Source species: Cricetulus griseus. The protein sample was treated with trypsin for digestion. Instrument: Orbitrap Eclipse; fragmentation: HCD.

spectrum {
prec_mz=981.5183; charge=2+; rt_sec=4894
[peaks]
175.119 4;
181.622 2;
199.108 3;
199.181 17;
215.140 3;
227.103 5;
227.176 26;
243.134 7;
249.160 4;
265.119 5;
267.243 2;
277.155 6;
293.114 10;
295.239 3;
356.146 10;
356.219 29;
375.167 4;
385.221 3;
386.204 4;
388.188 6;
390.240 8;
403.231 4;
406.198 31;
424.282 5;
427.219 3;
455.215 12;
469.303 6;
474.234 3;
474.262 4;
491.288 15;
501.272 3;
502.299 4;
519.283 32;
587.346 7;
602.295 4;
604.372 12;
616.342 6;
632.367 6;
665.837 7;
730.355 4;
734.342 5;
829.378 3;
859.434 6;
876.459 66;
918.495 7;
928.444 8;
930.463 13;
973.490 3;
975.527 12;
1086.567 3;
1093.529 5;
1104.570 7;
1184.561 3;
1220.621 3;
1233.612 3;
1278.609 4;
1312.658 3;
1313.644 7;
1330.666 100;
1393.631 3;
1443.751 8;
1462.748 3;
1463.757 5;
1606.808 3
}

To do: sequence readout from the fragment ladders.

The 2+ precursor at m/z 981.5183 corresponds to a neutral mass of 1961.022 Da.

We read the y series from the C-terminus, starting from water plus a proton (19.018):
y ion 403.231: +384.213 = an unread stretch
y ion 502.299: +99.068 = V
y ion 616.342: +114.043 = N
y ion 876.459: +260.117 = a gap that fits L/I + M(+15.99), or P + Y (order open)
y ion 975.527: +99.068 = V
y ion 1104.570: +129.043 = E
y ion 1233.612: +129.042 = E
y ion 1330.666: +97.054 = P
y ion 1443.751: +113.085 = L/I
y ion 1606.808: +163.057 = Y
Last y ion to whole peptide (MH+): 355.22 = an unread stretch

With a proton (1.007) as the starting point, the b ladder from the N-terminus reads:
b2 227.176: +226.169 = a gap consistent with L/I + L/I
b3 356.219: +129.043 = E
b4 519.283: +163.064 = Y
b5 632.367: +113.084 = L/I
b ion 1086.567: +454.200 = an unread stretch

The steps fix {226.169}EYLPEEV{260.117}NV{384.213}, where a mass stands for residues that they leave open. Read L as L or I.

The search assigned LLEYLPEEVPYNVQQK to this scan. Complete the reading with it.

The gap of 226.169 is LL, calculated 226.168.
The gap of 260.117 is PY, calculated 260.116.
The gap of 384.213 is QQK, calculated 384.212.
Total: 1961.015 Da calculated, 1961.022 Da from the precursor.

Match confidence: confident, 99%
What each peak is: 403.231 -> y3+ +QQK | 502.299 -> y4+ +V | 616.342 -> y5+ +N | 876.459 -> y7+ +PY | 975.527 -> y8+ +V | 1104.570 -> y9+ +E | 1233.612 -> y10+ +E | 1330.666 -> y11+ +P | 665.837 -> y11++ | 1443.751 -> y12+ +L | 1606.808 -> y13+ +Y | 227.176 -> b2+ +LL | 356.219 -> b3+ +E | 519.283 -> b4+ +Y | 632.367 -> b5+ +L | 1086.567 -> b9+ | 385.221 -> y3-H2O+ | 386.204 -> y3-NH3+ | 859.434 -> y7-NH3+ | 1312.658 -> y11-H2O+ | 1313.644 -> y11-NH3+ | 501.272 -> b4-H2O+ | 199.181 -> a2+ | 491.288 -> a4+ | 604.372 -> a5+ | 199.108 -> internal PE-CO | 215.140 -> internal LE-CO | 227.103 -> internal PE | 243.134 -> internal LE | 249.160 -> internal YL-CO | 265.119 -> internal EY-CO | 277.155 -> internal YL | 293.114 -> internal EY | 356.146 -> internal PEE | 375.167 -> internal PYN | 388.188 -> internal LEY-H2O | 406.198 -> internal LEY | 455.215 -> internal PEEV | 474.234 -> internal VPYN | 602.295 -> internal PYNVQ | 730.355 -> internal PYNVQQ